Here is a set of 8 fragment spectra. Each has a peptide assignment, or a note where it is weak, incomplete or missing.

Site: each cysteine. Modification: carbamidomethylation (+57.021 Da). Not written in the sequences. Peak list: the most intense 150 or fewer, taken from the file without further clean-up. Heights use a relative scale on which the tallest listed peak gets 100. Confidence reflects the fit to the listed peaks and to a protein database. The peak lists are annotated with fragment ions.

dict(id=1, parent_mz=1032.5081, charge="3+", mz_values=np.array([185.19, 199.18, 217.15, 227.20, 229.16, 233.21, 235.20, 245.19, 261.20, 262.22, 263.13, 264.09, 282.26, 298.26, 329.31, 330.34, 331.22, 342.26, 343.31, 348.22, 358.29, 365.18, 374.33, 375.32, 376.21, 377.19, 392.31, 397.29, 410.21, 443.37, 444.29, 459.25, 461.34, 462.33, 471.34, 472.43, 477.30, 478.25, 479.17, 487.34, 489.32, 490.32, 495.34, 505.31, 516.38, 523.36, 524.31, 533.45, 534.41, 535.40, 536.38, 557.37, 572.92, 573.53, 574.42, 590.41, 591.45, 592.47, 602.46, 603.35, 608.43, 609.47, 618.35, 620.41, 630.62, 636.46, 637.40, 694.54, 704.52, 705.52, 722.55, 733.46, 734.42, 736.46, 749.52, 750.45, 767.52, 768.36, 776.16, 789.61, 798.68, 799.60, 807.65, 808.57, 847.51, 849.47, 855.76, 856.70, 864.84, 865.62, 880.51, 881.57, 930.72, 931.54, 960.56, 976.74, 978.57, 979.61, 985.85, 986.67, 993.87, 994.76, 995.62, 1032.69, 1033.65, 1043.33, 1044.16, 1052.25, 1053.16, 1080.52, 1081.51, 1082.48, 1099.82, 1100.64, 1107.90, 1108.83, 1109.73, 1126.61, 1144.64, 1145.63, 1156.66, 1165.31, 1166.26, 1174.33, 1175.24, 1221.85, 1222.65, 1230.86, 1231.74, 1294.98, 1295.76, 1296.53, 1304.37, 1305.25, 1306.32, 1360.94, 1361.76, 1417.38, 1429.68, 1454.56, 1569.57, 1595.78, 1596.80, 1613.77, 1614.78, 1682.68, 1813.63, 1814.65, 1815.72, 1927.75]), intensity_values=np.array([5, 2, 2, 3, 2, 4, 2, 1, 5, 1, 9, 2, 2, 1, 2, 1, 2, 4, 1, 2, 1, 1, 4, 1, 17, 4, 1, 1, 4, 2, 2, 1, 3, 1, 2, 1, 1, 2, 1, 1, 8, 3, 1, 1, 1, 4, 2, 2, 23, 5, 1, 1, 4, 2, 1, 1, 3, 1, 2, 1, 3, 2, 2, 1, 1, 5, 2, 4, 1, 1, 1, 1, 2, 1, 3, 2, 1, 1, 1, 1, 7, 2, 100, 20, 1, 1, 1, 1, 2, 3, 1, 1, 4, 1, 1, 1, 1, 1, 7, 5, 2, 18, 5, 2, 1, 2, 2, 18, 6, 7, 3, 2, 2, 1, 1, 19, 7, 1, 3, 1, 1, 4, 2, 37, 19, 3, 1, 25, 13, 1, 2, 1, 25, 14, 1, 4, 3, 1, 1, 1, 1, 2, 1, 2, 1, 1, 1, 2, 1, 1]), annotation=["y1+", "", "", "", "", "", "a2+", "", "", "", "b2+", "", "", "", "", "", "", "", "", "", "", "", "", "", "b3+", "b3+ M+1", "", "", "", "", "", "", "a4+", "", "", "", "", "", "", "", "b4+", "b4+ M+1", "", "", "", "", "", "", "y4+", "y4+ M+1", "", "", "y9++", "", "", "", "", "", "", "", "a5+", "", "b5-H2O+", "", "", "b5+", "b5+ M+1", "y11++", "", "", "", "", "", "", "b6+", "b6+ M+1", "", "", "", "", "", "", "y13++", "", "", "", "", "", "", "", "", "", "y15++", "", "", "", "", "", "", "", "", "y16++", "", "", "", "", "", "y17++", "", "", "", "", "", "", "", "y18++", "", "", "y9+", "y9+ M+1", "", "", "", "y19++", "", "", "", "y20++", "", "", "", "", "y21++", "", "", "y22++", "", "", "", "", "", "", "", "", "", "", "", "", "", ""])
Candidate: FDLLFIMLDQMDPEQDR[Label:13C(6)15N(4)]EISDHVLR[Label:13C(6)15N(4)]
Conf.: 0.99
Modifications: a heavy SILAC label on R17 and a heavy SILAC label on R25 | Formula: C123[13C]12H211N27[15N]8O43S2 | Monoisotopic mass: 3094.5007 Da

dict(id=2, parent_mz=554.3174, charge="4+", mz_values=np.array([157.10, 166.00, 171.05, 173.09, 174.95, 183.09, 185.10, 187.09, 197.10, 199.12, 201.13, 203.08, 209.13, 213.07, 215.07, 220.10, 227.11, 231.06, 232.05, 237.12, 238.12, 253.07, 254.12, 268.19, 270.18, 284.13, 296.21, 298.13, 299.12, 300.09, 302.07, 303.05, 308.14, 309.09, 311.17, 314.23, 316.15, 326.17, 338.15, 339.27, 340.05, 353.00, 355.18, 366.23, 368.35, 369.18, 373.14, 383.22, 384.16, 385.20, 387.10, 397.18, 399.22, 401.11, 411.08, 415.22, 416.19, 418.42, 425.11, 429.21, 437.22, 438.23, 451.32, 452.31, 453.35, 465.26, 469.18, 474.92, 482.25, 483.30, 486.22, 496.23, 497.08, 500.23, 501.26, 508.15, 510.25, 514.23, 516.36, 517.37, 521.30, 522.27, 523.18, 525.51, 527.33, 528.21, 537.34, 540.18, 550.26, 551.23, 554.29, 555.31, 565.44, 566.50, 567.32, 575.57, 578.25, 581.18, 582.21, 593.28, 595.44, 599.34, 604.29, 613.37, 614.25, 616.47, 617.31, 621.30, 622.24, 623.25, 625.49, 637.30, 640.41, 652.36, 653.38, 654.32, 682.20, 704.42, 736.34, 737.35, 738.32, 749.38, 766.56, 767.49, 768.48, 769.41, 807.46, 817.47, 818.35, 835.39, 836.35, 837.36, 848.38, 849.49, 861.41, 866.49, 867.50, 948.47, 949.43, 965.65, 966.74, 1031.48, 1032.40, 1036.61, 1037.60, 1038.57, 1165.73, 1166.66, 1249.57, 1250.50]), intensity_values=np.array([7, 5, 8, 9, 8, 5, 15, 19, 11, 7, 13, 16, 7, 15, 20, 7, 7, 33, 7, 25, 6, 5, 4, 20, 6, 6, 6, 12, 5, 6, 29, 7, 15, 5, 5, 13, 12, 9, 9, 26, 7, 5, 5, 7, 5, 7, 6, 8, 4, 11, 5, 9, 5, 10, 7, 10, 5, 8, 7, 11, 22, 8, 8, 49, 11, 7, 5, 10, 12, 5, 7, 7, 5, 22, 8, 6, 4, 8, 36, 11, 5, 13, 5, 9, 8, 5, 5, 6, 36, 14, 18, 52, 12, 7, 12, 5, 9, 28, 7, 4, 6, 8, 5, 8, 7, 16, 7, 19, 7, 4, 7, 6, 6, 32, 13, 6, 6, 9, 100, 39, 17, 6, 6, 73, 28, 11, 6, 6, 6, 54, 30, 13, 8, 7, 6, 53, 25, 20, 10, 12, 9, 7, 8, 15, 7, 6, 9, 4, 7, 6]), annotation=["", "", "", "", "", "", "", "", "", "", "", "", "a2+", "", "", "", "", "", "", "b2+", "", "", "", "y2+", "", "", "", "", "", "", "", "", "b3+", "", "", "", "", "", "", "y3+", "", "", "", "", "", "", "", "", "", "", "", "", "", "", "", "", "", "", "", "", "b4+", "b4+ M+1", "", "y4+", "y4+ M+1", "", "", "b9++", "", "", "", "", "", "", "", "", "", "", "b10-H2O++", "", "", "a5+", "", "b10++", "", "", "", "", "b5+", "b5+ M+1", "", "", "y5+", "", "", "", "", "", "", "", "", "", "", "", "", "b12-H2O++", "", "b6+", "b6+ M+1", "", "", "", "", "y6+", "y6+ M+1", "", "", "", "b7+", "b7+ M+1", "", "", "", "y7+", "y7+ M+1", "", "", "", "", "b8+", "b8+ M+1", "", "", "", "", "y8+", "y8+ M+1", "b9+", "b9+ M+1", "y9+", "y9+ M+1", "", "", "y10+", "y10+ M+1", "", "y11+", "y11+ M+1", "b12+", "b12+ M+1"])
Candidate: VHAELADVLTEAVVDSILAIK[Label:13C(6)15N(2)]
Conf.: 0.99
Modifications: a heavy SILAC label on K21 | Formula: C93[13C]6H168N22[15N]2O32 | Monoisotopic mass: 2213.2398 Da

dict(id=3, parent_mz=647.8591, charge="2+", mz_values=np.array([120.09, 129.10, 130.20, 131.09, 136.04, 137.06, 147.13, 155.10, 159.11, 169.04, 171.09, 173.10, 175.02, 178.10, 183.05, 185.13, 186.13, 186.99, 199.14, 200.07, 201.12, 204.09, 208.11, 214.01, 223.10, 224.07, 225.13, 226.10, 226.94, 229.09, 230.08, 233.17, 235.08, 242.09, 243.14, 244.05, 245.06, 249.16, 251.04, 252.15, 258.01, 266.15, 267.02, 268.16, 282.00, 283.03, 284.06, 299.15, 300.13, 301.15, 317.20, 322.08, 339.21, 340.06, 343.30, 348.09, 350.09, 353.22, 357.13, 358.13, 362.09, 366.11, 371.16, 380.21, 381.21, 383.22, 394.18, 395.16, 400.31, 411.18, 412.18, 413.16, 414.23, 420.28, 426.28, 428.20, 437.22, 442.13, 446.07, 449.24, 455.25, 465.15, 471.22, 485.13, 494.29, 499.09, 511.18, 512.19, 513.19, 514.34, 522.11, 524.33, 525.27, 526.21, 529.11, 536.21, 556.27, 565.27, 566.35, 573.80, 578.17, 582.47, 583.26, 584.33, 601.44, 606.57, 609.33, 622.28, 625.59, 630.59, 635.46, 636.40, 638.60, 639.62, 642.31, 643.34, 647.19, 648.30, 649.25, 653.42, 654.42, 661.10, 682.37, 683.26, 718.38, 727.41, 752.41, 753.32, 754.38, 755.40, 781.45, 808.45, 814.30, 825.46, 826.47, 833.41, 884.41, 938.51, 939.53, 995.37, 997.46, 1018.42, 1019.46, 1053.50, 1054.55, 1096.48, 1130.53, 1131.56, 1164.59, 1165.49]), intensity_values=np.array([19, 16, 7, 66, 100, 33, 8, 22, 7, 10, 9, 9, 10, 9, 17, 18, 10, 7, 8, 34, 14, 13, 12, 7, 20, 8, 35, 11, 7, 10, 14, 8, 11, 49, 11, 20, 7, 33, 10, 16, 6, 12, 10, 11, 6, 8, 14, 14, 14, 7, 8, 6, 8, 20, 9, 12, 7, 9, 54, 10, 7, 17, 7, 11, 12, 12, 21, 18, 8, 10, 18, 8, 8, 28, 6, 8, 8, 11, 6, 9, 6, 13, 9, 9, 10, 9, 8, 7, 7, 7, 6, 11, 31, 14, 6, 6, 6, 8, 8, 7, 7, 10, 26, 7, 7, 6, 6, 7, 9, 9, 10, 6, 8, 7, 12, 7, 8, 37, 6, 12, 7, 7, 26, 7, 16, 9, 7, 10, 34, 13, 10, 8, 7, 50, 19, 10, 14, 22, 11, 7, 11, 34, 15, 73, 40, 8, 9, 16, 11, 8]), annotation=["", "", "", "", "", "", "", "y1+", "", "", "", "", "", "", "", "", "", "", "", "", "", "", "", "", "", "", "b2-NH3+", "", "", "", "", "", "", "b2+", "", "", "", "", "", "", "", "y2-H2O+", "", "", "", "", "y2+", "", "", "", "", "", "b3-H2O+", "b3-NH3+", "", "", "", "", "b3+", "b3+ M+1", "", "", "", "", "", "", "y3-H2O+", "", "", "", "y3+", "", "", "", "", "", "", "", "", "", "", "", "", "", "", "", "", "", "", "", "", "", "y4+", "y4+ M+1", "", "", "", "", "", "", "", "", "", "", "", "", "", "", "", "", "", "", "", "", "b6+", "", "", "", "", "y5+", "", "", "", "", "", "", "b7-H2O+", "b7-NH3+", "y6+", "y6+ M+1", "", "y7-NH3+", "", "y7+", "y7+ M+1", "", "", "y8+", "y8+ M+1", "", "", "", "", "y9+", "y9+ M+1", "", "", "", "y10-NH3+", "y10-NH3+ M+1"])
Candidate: LQDLATQLQEK[Label:13C(6)15N(2)]
Conf.: 0.99
Modifications: a heavy SILAC label on K11 | Formula: C49[13C]6H95N13[15N]2O20 | Monoisotopic mass: 1293.7020 Da

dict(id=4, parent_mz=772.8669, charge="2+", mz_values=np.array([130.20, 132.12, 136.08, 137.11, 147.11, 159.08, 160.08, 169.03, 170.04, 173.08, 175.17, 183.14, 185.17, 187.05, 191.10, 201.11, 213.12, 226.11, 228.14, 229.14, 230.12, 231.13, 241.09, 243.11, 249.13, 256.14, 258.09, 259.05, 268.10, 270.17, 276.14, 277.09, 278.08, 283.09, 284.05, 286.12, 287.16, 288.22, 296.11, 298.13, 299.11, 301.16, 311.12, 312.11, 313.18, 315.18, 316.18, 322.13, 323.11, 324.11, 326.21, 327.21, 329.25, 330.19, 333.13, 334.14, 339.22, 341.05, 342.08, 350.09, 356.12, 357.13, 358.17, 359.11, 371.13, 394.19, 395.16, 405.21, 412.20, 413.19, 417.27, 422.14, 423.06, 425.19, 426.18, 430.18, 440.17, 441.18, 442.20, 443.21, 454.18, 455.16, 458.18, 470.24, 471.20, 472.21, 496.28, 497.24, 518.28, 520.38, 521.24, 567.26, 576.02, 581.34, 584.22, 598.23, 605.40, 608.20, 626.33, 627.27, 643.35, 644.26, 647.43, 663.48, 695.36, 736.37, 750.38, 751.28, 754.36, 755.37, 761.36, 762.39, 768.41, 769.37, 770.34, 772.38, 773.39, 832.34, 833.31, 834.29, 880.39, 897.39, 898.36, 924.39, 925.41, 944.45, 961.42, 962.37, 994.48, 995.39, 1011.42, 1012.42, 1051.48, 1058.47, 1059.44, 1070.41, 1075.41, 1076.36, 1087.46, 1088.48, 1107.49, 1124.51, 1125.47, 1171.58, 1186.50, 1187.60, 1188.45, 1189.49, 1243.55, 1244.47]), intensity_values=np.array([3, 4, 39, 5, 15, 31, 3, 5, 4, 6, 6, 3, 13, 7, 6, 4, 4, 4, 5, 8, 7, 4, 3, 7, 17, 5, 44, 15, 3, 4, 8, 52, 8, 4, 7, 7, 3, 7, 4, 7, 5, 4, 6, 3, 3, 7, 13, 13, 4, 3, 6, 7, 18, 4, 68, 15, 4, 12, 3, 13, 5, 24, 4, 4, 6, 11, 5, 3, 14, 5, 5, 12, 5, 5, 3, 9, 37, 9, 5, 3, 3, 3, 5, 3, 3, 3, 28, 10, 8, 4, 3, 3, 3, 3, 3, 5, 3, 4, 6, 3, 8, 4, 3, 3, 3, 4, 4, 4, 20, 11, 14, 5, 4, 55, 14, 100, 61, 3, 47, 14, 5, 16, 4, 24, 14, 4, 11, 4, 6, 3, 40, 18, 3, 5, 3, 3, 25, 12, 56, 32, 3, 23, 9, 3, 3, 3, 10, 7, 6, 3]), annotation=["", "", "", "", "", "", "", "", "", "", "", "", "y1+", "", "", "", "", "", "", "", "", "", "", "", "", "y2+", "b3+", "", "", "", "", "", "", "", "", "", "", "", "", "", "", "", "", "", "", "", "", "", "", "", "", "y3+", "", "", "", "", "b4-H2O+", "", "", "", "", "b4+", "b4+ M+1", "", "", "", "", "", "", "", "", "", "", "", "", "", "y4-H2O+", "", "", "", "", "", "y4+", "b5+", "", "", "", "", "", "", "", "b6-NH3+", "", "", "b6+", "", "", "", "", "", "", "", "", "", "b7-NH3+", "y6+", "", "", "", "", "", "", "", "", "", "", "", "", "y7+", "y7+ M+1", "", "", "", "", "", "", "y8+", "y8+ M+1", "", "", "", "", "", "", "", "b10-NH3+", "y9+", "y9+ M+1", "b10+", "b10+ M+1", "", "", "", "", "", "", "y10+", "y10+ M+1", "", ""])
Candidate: AGEVINQPMM[Oxidation]MAAR[Label:13C(6)15N(4)]
Conf.: 0.60
Other candidates: AGEVINQPM[Oxidation]MMAAR[Label:13C(6)15N(4)] (prob. 0.35)
Too few site-determining ions to place the modification firmly.

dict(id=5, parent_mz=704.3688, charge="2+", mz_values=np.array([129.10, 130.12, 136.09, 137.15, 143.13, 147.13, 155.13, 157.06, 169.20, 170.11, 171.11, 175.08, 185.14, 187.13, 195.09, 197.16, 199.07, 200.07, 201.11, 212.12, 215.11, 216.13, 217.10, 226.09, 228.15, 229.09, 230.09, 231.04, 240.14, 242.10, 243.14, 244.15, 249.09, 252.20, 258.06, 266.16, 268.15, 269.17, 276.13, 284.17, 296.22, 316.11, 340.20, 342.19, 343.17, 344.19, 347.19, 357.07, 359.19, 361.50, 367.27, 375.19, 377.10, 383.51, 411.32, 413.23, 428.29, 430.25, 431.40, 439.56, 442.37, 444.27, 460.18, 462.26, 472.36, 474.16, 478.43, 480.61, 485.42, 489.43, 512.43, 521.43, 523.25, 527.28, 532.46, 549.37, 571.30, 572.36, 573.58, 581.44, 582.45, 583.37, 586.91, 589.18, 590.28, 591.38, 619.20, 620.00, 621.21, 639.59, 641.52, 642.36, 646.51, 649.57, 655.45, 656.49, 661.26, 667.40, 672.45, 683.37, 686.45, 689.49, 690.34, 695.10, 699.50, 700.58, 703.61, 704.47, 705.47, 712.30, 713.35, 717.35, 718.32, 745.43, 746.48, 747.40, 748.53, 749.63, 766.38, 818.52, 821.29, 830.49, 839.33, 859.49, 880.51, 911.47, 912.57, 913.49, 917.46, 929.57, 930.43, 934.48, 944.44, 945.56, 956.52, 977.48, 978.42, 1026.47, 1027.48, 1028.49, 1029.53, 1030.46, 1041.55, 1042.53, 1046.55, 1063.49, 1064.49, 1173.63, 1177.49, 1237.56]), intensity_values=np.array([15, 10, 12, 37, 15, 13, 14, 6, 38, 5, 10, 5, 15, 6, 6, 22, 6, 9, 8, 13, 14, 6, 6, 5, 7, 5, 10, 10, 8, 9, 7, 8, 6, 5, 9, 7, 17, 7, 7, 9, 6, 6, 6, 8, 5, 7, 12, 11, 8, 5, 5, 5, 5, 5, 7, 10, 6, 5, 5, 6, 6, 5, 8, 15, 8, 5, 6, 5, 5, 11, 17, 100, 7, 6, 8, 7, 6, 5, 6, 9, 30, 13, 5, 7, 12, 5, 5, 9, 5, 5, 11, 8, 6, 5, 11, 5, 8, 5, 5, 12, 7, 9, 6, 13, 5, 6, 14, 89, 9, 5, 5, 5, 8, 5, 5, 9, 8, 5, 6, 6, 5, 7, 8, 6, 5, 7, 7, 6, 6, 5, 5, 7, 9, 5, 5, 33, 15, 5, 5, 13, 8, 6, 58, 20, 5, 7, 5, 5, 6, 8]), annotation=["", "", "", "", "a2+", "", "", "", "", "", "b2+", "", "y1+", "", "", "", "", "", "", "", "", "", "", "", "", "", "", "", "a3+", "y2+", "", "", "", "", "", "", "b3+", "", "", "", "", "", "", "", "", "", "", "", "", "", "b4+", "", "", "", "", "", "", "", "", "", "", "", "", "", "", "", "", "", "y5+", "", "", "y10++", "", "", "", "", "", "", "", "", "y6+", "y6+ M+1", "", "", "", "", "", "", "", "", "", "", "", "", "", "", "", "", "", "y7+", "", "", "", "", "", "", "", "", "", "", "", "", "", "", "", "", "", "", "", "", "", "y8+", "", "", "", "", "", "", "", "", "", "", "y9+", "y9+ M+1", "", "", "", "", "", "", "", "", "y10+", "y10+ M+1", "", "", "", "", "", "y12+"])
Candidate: AVPVPNM[Oxidation]TPSGVGR[Label:13C(6)15N(4)]
Conf.: 0.99
Modifications: oxidation on M7 and a heavy SILAC label on R14 | Formula: C53[13C]6H100N14[15N]4O19S | Monoisotopic mass: 1406.7216 Da

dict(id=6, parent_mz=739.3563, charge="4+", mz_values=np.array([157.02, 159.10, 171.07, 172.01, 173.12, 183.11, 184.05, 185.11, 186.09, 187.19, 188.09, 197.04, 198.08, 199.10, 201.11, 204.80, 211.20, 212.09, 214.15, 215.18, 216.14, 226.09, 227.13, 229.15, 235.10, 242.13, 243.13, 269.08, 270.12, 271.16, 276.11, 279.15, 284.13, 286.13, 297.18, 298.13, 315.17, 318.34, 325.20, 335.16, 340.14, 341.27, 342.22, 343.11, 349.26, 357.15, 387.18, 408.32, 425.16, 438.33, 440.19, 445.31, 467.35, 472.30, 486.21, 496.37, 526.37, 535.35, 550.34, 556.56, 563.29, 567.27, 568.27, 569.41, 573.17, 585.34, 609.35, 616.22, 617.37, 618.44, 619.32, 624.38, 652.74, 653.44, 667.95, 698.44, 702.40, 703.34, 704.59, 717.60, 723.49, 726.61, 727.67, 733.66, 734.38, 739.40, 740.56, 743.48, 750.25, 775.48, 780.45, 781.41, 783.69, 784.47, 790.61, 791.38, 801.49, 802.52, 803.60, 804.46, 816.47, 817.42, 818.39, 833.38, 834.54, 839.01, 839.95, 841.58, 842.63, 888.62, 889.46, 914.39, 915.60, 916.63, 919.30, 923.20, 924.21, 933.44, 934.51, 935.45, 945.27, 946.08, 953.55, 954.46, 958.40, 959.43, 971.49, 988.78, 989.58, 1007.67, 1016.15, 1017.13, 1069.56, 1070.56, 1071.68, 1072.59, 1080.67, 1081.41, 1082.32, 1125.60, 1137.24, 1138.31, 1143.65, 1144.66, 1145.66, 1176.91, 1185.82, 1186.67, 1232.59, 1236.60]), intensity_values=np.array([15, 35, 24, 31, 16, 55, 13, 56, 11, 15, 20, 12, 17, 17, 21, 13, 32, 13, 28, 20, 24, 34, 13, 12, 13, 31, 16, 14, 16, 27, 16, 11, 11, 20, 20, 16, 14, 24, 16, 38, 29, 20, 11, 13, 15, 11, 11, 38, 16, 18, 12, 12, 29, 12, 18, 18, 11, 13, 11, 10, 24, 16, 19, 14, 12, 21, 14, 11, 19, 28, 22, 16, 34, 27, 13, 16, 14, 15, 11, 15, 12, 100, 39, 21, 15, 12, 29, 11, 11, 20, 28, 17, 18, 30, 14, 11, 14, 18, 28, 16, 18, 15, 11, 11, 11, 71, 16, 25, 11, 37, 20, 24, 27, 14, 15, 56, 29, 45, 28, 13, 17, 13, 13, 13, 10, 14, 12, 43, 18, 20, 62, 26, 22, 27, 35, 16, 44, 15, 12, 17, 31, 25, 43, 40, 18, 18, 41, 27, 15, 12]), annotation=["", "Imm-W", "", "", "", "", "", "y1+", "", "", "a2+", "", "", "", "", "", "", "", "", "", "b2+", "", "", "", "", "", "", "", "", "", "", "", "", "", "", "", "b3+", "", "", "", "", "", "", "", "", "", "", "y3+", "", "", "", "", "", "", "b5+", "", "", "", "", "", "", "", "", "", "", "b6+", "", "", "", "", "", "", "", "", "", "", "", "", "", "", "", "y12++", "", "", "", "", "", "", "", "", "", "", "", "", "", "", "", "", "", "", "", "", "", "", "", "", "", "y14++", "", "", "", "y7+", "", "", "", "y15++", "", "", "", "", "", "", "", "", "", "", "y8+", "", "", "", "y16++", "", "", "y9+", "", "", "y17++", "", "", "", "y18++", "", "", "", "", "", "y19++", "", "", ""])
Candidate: NTVGNVPLEWYDDFPHVGYDLDGR[Label:13C(6)15N(4)]R[Label:13C(6)15N(4)]
Conf.: 0.99
Modifications: a heavy SILAC label on R24 and a heavy SILAC label on R25 | Formula: C120[13C]12H188N28[15N]8O41 | Monoisotopic mass: 2953.3898 Da

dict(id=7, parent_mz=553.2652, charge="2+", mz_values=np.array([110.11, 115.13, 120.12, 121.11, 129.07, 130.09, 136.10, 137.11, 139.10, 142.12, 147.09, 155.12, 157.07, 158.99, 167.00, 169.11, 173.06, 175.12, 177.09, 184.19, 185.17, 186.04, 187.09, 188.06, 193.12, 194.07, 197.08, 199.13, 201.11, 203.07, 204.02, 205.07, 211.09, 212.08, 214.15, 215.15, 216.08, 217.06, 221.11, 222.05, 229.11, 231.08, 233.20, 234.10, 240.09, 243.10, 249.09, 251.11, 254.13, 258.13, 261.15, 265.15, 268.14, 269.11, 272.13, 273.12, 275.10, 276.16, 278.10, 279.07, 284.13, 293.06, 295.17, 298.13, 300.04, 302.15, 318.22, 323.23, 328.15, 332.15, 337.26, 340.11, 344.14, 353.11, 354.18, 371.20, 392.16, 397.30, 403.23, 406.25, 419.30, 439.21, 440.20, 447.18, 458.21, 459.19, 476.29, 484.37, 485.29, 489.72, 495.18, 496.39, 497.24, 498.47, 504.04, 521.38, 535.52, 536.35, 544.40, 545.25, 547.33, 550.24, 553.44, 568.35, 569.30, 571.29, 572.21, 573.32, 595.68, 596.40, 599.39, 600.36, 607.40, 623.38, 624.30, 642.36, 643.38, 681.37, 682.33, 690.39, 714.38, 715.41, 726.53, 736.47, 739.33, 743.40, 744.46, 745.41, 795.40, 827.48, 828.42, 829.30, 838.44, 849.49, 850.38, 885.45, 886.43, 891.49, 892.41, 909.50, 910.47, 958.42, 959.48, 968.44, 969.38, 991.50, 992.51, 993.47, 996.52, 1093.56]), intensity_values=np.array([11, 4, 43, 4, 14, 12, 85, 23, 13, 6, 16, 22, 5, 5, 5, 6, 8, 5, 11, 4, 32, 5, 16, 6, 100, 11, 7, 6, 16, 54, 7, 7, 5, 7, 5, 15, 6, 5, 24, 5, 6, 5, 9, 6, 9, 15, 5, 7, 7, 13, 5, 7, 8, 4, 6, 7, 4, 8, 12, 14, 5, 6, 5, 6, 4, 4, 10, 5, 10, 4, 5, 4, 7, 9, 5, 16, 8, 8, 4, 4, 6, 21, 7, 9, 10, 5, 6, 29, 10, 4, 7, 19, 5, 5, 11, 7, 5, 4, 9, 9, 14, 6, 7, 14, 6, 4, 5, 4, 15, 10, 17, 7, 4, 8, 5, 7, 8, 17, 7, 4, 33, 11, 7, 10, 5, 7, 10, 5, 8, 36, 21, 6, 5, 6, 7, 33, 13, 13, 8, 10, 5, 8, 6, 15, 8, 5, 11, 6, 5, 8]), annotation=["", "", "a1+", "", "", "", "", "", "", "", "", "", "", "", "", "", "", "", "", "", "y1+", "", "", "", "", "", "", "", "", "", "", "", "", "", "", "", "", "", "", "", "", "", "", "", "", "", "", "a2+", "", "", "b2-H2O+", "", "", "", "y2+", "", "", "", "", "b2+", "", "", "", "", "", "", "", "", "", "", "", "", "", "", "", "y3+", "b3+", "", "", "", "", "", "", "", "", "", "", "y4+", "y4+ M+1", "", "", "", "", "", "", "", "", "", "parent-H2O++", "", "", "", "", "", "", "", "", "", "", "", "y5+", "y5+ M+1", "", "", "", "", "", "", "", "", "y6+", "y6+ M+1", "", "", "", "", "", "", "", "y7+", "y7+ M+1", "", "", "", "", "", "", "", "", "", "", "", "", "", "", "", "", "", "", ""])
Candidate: M[Oxidation]MLDDIVSR[Label:13C(6)15N(4)]
Conf.: 0.90
Other candidates: MM[Oxidation]LDDIVSR[Label:13C(6)15N(4)] (prob. 0.05)
Too few site-determining ions to place the modification firmly.
Modifications: oxidation on M1 and a heavy SILAC label on R9 | Formula: C38[13C]6H78N8[15N]4O16S2 | Monoisotopic mass: 1104.5183 Da

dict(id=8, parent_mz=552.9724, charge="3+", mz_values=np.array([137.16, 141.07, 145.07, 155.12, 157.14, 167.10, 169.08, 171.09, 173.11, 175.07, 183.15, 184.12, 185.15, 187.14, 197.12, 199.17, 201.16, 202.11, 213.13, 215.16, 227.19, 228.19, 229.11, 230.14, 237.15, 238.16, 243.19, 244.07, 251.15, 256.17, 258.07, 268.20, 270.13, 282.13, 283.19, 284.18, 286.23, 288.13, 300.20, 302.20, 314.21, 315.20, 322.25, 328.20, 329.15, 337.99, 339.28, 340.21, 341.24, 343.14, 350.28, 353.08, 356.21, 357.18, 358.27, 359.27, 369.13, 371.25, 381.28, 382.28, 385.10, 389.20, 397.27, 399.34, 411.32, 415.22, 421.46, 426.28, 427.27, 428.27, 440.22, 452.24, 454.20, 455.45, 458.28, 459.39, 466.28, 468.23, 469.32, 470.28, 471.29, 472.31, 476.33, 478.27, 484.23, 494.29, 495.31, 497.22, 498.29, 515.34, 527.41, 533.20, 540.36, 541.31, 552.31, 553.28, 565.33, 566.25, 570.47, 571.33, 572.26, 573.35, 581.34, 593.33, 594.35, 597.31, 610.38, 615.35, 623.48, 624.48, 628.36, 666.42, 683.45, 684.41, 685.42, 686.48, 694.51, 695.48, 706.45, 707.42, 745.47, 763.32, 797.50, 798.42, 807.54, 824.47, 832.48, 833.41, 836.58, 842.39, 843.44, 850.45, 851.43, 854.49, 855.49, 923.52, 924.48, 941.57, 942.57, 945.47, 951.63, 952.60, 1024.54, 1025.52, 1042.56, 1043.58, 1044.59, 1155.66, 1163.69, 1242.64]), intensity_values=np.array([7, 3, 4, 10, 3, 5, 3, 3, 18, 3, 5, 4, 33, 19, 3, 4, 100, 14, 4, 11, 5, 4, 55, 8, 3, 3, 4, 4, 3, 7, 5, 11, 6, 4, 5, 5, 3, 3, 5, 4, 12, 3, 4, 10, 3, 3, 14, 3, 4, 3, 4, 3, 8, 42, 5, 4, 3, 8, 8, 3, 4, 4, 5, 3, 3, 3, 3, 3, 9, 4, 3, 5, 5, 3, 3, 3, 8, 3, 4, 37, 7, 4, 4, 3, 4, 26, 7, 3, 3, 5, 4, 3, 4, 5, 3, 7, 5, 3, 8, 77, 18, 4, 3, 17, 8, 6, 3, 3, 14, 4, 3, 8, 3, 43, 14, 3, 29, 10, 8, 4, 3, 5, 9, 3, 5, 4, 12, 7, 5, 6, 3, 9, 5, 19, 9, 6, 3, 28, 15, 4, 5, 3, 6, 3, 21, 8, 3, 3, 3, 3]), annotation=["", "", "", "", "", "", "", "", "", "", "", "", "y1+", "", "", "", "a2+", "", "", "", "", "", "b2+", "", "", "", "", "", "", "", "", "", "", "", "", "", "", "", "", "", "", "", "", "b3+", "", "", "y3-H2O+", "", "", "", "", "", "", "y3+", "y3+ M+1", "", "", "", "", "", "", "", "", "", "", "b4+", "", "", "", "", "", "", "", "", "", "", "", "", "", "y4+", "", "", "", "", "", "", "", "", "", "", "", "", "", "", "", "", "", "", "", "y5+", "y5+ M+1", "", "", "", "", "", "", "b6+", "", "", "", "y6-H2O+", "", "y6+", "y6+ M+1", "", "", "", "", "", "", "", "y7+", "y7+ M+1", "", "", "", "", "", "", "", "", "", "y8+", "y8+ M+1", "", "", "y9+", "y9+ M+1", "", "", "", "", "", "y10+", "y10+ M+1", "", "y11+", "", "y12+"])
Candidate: DLVSSLTSGLLTIGDR[Label:13C(6)15N(4)]
Conf.: 0.99
Modifications: a heavy SILAC label on R16 | Formula: C64[13C]6H123N15[15N]4O26 | Monoisotopic mass: 1655.8969 Da

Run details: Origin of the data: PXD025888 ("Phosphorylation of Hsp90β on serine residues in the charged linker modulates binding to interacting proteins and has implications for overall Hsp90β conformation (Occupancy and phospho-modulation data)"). The specimen is from Homo sapiens. The measurements were made on Orbitrap Fusion. Fragment m/z values are accurate only to about 0.5.